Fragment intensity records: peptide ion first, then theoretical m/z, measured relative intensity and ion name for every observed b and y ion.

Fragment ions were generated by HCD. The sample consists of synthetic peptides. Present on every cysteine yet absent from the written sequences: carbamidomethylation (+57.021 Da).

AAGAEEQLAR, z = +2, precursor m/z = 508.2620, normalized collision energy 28
	143.08;30 <b2>
	175.12;9 <y1>
	200.10;29 <b3>
	246.16;17 <y2>
	271.14;13 <b4>
	359.24;14 <y3>
	373.20;5 <y6++>
	400.18;4 <b5>
	408.71;5 <y7++>
	437.22;10 <y8++>
	472.74;14 <y9++>
	487.30;20 <y4>
	529.23;2 <b6>
	616.34;45 <y5>
	657.28;1 <b7>
	745.38;64 <y6>
	770.37;2 <b8>
	816.42;18 <y7>
	841.41;1 <b9>
	873.44;100 <y8>
	944.48;5 <y9>

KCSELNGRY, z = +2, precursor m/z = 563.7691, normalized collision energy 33
	182.08;3 <y1>
	289.13;13 <b2>
	338.18;1 <y2>
	376.16;1 <b3>
	395.20;6 <y3>
	473.23;4 <b8++>
	499.72;3 <y8++>
	505.21;2 <b4>
	509.25;17 <y4>
	618.29;2 <b5>
	622.33;20 <y5>
	732.33;1 <b6>
	751.37;15 <y6>
	838.41;84 <y7>
	998.44;100 <y8>

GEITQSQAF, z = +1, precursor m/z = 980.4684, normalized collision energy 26
	166.09;4 <y1>
	187.07;8 <b2>
	237.12;2 <y2>
	300.16;31 <b3>
	365.18;15 <y3>
	401.20;43 <b4>
	452.21;26 <y4>
	529.26;43 <b5>
	580.27;37 <y5>
	616.29;48 <b6>
	681.32;35 <y6>
	744.35;46 <b7>
	794.40;10 <y7>
	815.39;100 <b8>

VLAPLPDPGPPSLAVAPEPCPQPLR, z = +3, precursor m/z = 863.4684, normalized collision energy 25
	175.12;12 <y1>
	213.16;12 <b2>
	284.20;14 <b3>
	385.26;11 <y3>
	434.23;20 <y7++>
	494.33;13 <b5>
	547.28;30 <y9++>
	582.80;16 <y10++>
	610.37;4 <y5>
	706.41;4 <b7>
	867.45;33 <y7>
	1048.04;4 <y20++>
	1093.55;100 <y9>
	1164.58;15 <y10>
	1263.65;5 <y11>
	1325.75;18 <b14>
	1495.85;5 <b16>

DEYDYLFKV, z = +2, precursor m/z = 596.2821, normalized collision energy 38
	118.09;8 <y1>
	245.08;86 <b2>
	246.18;100 <y2>
	393.25;49 <y3>
	408.14;9 <b3>
	506.33;14 <y4>
	523.17;13 <b4>
	669.40;15 <y5>
	686.23;2 <b5>
	784.42;18 <y6>
	947.49;9 <y7>

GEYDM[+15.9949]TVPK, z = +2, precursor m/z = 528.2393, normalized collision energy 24
	147.11;8 <y1>
	187.07;45 <b2>
	244.17;100 <y2>
	343.23;6 <y3>
	350.13;6 <b3>
	435.21;76 <y7++>
	444.28;6 <y4>
	465.16;2 <b4>
	499.73;1 <y8++>
	591.32;11 <y5>
	612.20;2 <b5>
	706.34;41 <y6>
	713.24;3 <b6>
	812.31;14 <b7>
	869.41;87 <y7>
	909.37;2 <b8>

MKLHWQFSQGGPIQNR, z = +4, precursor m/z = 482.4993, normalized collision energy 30
	175.12;27 <y1>
	289.16;18 <y2>
	314.18;49 <y5++>
	415.21;6 <b10+++>
	417.22;100 <y3>
	486.25;16 <b7++>
	529.77;20 <b8++>
	530.30;44 <y4>
	593.79;15 <b9++>
	622.31;6 <b10++>
	627.36;45 <y5>
	650.82;33 <b11++>
	684.38;12 <y6>
	741.40;7 <y7>

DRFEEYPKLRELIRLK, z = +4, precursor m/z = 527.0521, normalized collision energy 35
	147.11;3 <y1>
	260.20;1 <y2>
	272.14;4 <b2>
	274.63;1 <b4++>
	321.74;1 <y5++>
	339.15;2 <b5++>
	390.27;1 <y9+++>
	416.30;1 <y3>
	419.20;4 <b3>
	422.62;34 <y10+++>
	445.57;1 <b10+++>
	464.31;1 <y7++>
	476.97;15 <y11+++>
	488.58;1 <b11+++>
	519.99;3 <y12+++>
	520.85;16 <y8++>
	529.38;1 <y4>
	548.25;19 <b4>
	584.90;20 <y9++>
	612.02;2 <y14+++>
	616.00;1 <b14+++>
	633.42;100 <y10++>
	677.29;51 <b5>
	714.96;6 <y11++>
	771.51;1 <y6>
	779.48;2 <y12++>
	840.35;8 <b6>

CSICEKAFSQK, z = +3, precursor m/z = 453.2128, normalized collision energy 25
	147.11;16 <y1>
	248.07;20 <b2>
	255.14;4 <y4++>
	275.17;3 <y2>
	290.66;3 <y5++>
	354.71;8 <y6++>
	361.15;7 <b3>
	362.20;15 <y3>
	389.66;1 <b6++>
	419.23;8 <y7++>
	425.18;5 <b7++>
	498.72;2 <b8++>
	499.24;99 <y8++>
	509.27;23 <y4>
	521.18;5 <b4>
	542.23;4 <b9++>
	555.78;100 <y9++>
	580.31;30 <y5>
	599.30;96 <y10++>
	606.26;3 <b10++>
	650.23;4 <b5>
	708.40;5 <y6>
	778.32;2 <b6>
	837.45;6 <y7>
	849.36;2 <b7>
	996.43;1 <b8>
	997.48;5 <y8>
	1083.46;1 <b9>

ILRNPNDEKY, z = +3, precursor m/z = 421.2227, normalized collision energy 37
	182.08;41 <y1>
	227.18;9 <b2>
	297.69;6 <b5++>
	310.18;41 <y2>
	383.17;10 <y6++>
	383.28;52 <b3>
	439.22;8 <y3>
	497.32;100 <b4>
	554.25;8 <y4>
	574.79;7 <y9++>
	668.29;10 <y5>
	765.34;6 <y6>

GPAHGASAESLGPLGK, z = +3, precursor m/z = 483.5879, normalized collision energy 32
	147.11;4 <y1>
	155.08;9 <b2>
	204.13;32 <y2>
	207.64;4 <y4++>
	226.12;1 <b3>
	236.15;2 <y5++>
	246.12;1 <b6++>
	289.64;1 <b7++>
	292.69;3 <y6++>
	317.22;7 <y3>
	325.16;3 <b8++>
	336.21;1 <y7++>
	363.18;7 <b4>
	389.68;4 <b9++>
	414.27;30 <y4>
	420.20;4 <b5>
	433.19;3 <b10++>
	471.29;100 <y5>
	491.24;12 <b6>
	518.25;1 <b12++>
	578.27;14 <b7>
	584.38;23 <y6>
	649.31;26 <b8>
	671.41;40 <y7>
	778.35;17 <b9>
	800.45;7 <y8>
	865.38;17 <b10>
	871.49;1 <y9>
	978.46;1 <b11>
	1035.49;2 <b12>